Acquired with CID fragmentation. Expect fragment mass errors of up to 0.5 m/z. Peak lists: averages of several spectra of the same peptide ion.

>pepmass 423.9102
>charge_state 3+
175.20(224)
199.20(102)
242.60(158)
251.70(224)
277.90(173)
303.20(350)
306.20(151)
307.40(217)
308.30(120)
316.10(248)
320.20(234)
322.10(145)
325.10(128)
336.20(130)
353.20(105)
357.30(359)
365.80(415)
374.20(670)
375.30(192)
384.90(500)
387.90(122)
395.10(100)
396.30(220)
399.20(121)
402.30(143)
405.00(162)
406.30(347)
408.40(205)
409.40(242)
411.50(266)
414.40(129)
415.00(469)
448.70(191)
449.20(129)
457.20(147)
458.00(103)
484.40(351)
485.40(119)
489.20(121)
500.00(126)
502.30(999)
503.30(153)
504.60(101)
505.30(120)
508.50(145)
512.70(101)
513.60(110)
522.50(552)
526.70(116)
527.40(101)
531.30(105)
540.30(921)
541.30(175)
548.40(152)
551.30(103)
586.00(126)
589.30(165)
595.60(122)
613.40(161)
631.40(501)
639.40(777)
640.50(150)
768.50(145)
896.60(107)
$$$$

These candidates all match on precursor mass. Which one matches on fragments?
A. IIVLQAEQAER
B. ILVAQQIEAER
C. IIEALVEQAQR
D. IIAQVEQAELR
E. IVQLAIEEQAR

Candidate C: IIEALVEQAQR.

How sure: 99%
Matched peaks: 175.20 y1; 199.20 a2; 251.70 y4 2+; 303.20 y2; 316.10 y5 2+; 320.20 b6 2+; 365.80 y6 2+; 374.20 y3; 375.30 y3 M+1; 384.90 b7 2+; 448.70 b8 2+ or y8-H2O 2+; 484.40 b9 2+; 502.30 y4; 503.30 y4 M+1; 522.50 y9 2+; 540.30 b5; 541.30 b5 M+1; 548.40 b10 2+; 631.40 y5; 639.40 b6; 640.50 b6 M+1; 768.50 b7; 896.60 b8